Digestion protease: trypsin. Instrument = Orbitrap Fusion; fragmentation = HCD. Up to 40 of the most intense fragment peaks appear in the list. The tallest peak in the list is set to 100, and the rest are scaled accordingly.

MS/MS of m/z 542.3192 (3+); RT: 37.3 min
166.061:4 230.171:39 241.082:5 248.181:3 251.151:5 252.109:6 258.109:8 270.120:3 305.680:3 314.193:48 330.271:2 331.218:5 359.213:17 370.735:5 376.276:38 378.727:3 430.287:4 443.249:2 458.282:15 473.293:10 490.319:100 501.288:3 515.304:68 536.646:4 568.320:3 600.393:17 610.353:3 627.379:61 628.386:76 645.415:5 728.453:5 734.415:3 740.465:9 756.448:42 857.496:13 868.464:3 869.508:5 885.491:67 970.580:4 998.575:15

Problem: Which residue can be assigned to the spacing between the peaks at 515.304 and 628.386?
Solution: The gap comes to 113.082. The residue that fits is leucine or isoleucine (L/I), residue mass 113.084.

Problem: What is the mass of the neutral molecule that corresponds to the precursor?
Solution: Take the m/z, subtract 1.00728, multiply what remains by 3, and you get 1623.936 Da.

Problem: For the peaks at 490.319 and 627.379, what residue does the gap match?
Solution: A difference of 137.060 is observed; it matches histidine (H), residue mass 137.059.

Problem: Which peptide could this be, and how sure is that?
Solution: (+229.16)-EVGIQEIHNK(+229.16) - firm

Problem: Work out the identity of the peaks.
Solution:
y2 490.319
b4 628.386
b3 515.304
b6 885.491
y3 627.379
y3 2+ 314.193
b5 756.448
cleaved tag 230.171
y1 376.276
b1 359.213
a4 600.393
b7 998.575
b2 458.282
a6 857.496
y2-NH3 473.293
y4 740.465
int(QE) 258.109
int(HN) 252.109
y5 869.508
y4 2+ 370.735
a5 728.453
int(IH) 251.151
a1 331.218
a2 430.287
a7 970.580
prec-NH3 3+ 536.646
y3-NH3 610.353
y3-NH3 2+ 305.680
b6-NH3 868.464
b8 2+ 568.320

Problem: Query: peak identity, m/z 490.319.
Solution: The peak at m/z 490.319 comes from y2, that is, the last 2 residues (NK), charge 1+.